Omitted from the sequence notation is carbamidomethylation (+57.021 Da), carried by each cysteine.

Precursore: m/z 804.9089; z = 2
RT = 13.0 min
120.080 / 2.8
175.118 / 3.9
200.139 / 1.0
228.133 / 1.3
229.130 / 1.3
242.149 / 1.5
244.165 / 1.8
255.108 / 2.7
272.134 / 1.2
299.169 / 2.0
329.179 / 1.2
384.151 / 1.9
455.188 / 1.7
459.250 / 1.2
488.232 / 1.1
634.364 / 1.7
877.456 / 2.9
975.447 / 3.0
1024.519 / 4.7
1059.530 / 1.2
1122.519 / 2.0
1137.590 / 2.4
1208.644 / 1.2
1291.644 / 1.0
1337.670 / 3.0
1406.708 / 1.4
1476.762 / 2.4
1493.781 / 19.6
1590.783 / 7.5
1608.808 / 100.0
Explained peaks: imm F at 120.080, y1 at 175.118, y2-NH3 at 229.130, internal VAA at 242.149, b2-NH3 at 255.108, b2 at 272.134, b3-NH3 at 384.151, b4-NH3 at 455.188, b8^2 at 488.232, y6 at 634.364, y8 at 877.456, b8 at 975.447, y9 at 1024.519, b9 at 1122.519, y10 at 1137.590, y11 at 1208.644, y12 at 1337.670, y13-NH3 at 1476.762, y13 at 1493.781, precursor at 1608.808
Suggested sequence: DREALFNEFVAAAR (confident)
Modifications: none
Formula: C71H109N21O22
Calculated mass: 1607.8056 Da
Precursor error: -1.5 ppm
Share of listed intensity explained: 89%
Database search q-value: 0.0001
Order taken from the database: N7-E8, V10-A13

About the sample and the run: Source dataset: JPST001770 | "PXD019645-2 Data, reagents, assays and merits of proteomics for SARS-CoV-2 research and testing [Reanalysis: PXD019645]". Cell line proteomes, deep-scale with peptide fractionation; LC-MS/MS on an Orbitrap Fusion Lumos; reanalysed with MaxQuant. The proteins underwent trypsin digestion. Data acquired on Orbitrap Fusion Lumos.